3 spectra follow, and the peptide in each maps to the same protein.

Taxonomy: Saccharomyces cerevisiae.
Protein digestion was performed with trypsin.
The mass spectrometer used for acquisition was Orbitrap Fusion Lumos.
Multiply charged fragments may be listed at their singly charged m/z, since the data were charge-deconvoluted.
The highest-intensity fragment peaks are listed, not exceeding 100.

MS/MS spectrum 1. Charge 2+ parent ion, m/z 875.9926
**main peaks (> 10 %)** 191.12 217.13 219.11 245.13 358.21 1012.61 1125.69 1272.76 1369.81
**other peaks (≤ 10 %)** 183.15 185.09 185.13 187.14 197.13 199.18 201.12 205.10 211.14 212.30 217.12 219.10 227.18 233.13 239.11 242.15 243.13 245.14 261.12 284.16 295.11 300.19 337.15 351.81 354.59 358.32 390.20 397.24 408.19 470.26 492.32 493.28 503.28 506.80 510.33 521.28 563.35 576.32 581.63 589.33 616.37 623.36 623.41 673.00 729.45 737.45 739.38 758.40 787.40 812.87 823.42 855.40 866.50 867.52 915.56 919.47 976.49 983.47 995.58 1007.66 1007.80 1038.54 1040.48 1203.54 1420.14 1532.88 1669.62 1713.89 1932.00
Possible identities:
1. AFYPFLPSVLLLNEK (99%)
Peak annotations:
1012.61	y9
1369.81	y12
245.13	PF internal
1125.69	y10
217.13	PF-CO internal
358.21	PFL internal
191.12	a2
1272.76	y11
219.11	b2
729.45	y6
510.33	PSVLL internal
284.16	PSV internal
623.41	PSVLLL internal
503.28	y4
397.24	LPSV internal
616.37	y5
408.19	FYP internal
390.20	y3
915.56	y8
995.58	y9-NH3
470.26	LLNE internal
233.13	YP-CO internal
261.12	YP internal
506.80	y9^2
227.18	LL internal
563.35	y10^2
300.19	SVL internal
1532.88	y13
739.38	b6
199.18	LL-CO internal
521.28	YPFL internal
183.15	LP-CO internal
211.14	LP internal
185.09	PS internal

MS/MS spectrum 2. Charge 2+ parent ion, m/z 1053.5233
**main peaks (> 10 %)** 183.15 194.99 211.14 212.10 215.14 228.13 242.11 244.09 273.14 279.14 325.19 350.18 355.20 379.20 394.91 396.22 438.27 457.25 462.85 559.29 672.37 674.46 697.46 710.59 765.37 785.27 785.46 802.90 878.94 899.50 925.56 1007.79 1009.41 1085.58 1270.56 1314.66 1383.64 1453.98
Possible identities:
1. IPNLAYINWNDQSNLALM[Oxidation] (98%)
Peak annotations:
279.14	y2
672.37	b6
559.29	PNLAY internal
785.46	b7
396.22	PNLA internal
325.19	b3
350.18	y3
211.14	b2
1314.66	b11
215.14	y2-CH4SO
1085.58	b9
899.50	b8
438.27	b4
183.15	a2

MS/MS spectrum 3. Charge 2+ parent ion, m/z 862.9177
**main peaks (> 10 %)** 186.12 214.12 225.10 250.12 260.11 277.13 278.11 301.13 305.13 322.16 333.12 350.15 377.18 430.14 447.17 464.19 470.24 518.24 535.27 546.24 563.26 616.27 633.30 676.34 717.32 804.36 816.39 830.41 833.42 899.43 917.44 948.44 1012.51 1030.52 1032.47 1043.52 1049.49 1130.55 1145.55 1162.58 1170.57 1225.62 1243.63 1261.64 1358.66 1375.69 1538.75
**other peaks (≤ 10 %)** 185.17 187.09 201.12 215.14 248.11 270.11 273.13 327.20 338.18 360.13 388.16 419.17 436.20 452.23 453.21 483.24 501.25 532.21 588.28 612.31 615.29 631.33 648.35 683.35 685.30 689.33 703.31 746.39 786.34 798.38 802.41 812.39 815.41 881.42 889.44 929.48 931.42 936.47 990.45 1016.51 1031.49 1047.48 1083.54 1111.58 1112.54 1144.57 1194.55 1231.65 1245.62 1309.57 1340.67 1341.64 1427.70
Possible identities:
1. WYNVLTDSLYHSLN (99%)
Peak annotations:
322.16	a2
1162.58	y10
464.19	b3
1049.49	y9
470.24	y4
350.15	b2
1375.69	y12
447.17	b3-NH3
633.30	y5
1261.64	y11
833.42	y7
1358.66	y12-NH3
948.44	y8
186.12	NV-CO internal
563.26	b4
1145.55	y10-NH3
278.11	YN internal
535.27	a4
301.13	YH internal
377.18	YNV internal
1032.47	y9-NH3
225.10	HS internal
1538.75	y13
1243.63	y11-H2O
546.24	b4-NH3
214.12	NV internal
816.39	y7-NH3
616.27	y5-NH3
676.34	b5
452.23	y4-H2O
1144.57	y10-H2O
453.21	y4-NH3
746.39	y6
327.20	NVL internal
631.33	y11^2
501.25	SLYH internal
388.16	YHS internal
201.12	SL internal
931.42	y8-NH3
338.18	HSL internal
273.13	YH-CO internal
615.29	y5-H2O
436.20	a3
648.35	a5
815.41	y7-H2O
215.14	LT internal

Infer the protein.
Nucleoporin NUP82 (NUP82, P40368).

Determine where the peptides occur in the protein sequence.
WYNVLTDSLYHSLN (45-58), AFYPFLPSVLLLNEK (207-221), IPNLAYINWNDQSNLALM (423-440).

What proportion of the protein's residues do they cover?
47/713 residues (7%).